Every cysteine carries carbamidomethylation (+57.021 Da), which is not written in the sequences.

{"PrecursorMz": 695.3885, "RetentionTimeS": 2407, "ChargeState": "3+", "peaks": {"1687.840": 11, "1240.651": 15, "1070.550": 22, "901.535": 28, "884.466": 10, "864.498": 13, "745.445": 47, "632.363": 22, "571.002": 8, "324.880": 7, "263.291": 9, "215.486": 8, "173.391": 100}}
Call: LDEEGKLVGELGVLSVADIK
Estimated probability: 90%
Modified residues: none
Molecular formula: C92H158N22O32
Monoisotopic mass: 2083.1413 Da
Precursor mass error: +1.2 ppm
Cleavages seen: 6 of 19
Protein match: 2-oxoisovalerate dehydrogenase subunit alpha (bkdA, A0A0D8FVA3)
Residues: 14-33
Organism: Ferrimicrobium acidiphilum
Ion assignments: 745.445 -> y7, 901.535 -> y9, 632.363 -> y6, 1070.550 -> b10, 1240.651 -> b12, 884.466 -> b8

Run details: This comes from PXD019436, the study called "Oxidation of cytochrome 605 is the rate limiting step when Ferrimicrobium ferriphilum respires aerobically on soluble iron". Taxonomy: Ferrimicrobium acidiphilum DSM 19497. Experimental condition: run type: fraction series; strain: DSM 19497; material: cells; fraction: basic reverse phase fraction 10. Peptides were generated by digestion with trypsin. Data were collected with HCD fragmentation on Orbitrap Fusion.